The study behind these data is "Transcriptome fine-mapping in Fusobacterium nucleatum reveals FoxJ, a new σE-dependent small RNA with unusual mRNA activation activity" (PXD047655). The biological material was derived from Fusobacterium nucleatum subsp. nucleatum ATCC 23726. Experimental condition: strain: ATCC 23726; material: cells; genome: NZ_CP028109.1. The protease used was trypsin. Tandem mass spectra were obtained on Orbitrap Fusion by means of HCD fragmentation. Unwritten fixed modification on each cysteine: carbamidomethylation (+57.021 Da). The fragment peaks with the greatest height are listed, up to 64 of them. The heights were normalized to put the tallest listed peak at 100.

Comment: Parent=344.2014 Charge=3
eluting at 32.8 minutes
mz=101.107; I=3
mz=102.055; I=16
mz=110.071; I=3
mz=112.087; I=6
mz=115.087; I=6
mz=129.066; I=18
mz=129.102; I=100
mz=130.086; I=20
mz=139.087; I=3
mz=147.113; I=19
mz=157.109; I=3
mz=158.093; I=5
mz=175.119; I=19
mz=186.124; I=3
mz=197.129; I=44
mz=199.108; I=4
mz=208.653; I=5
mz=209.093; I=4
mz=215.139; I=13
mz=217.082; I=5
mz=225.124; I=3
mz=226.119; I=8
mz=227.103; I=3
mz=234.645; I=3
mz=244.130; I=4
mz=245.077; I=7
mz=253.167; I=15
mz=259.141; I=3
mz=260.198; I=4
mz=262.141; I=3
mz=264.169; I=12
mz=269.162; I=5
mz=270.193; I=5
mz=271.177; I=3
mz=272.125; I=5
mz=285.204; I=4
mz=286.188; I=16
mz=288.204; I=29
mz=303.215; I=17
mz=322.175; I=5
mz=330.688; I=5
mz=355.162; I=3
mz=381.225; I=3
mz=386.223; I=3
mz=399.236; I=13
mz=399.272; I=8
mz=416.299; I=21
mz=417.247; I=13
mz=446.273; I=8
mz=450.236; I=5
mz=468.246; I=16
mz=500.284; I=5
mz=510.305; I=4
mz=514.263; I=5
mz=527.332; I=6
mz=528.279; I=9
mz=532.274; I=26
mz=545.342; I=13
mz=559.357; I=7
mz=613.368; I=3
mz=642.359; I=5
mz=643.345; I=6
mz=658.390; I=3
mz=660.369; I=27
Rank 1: EIKDELRK
Confidence in the match: 99%
Alternative assignments: none in contention
Formula: C44H79N13O15
Monoisotopic mass: 1029.5819 Da
Share of listed intensity explained: 55%
Cleavages seen: 5 of 7
Protein: N-acetylmuramoyl-L-alanine amidase (amiD, D5RC64)
Residues: 242-249
Protein's organism: Fusobacterium nucleatum
Order taken from the database: E1-K3
Peaks accounted for: {"101.107": "immonium K", "102.055": "a1", "112.087": "immonium R-NH3", "129.102": "y1-H2O", "130.086": "y1-NH3", "147.113": "y1", "208.653": "y3++", "215.139": "a2", "225.124": "b2-H2O", "264.169": "y4-H2O++", "285.204": "y2-H2O", "286.188": "y2-NH3", "303.215": "y2", "322.175": "y5-NH3++", "330.688": "y5++", "381.225": "internal-ELR-H2O", "386.223": "y6-NH3++", "399.236": "internal-ELR", "399.272": "y3-NH3", "416.299": "y3", "468.246": "b4-H2O", "514.263": "internal-DELR", "527.332": "y4-H2O", "545.342": "y4", "642.359": "y5-H2O", "643.345": "y5-NH3", "660.369": "y5"}